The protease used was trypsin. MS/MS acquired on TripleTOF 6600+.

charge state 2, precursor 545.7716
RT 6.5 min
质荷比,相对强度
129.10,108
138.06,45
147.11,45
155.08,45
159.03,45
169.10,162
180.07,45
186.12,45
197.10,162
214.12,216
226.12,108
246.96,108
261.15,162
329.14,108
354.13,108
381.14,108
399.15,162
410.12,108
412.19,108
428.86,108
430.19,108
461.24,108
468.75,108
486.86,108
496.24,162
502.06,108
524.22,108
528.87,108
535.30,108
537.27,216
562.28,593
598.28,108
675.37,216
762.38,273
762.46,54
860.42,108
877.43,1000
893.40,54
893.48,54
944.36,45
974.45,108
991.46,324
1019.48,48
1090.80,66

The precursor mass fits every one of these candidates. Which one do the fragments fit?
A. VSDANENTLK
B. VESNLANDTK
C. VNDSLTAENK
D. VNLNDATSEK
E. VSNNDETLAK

Choice C, VNDSLTAENK. Tally of matched b and y ions: 2 for A, 3 for B, 8 for C, 4 for D and 2 for E.

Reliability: 99%
Fragment ions: 461.24 = y4; 562.28 = y5; 675.37 = y6; 877.43 = y8; 991.46 = y9; 496.24 = y9++; 214.12 = b2; 329.14 = b3; 974.45 = y9-NH3; 399.15 = b4-NH3; 537.27 = precursor-NH3++; 430.19 = NDSL internal